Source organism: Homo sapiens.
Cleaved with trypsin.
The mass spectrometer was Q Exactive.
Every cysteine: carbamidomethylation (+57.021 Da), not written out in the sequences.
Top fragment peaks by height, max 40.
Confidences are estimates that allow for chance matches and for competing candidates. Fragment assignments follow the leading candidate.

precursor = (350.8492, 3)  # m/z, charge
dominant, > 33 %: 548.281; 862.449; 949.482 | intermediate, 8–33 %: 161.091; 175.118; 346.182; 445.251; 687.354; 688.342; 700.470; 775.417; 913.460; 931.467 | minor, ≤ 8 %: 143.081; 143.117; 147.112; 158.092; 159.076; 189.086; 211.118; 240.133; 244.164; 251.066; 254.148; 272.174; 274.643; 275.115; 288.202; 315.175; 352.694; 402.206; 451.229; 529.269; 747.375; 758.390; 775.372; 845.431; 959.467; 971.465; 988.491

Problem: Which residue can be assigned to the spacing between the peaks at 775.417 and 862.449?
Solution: The separation is 87.032, consistent with serine (S) at residue mass 87.032.

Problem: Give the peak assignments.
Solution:
| m/z | ion |
|---|---|
| 175.118 | y1+ |
| 451.229 | y3+ |
| 548.281 | y4+ |
| 274.643 | y4++ |
| 352.694 | y5++ |
| 775.417 | y6+ |
| 862.449 | y7+ |
| 949.482 | y8+ |
| 189.086 | b2+ |
| 747.375 | b7+ |
| 158.092 | y1-NH3+ |
| 687.354 | y5-NH3+ |
| 758.390 | y6-NH3+ |
| 845.431 | y7-NH3+ |
| 931.467 | y8-H2O+ |
| 161.091 | a2+ |
| 159.076 | internal-SA |
| 315.175 | internal-SAR |
| 402.206 | internal-SSAR |

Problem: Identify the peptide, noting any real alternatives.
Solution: TSSARPFER, probability 0.99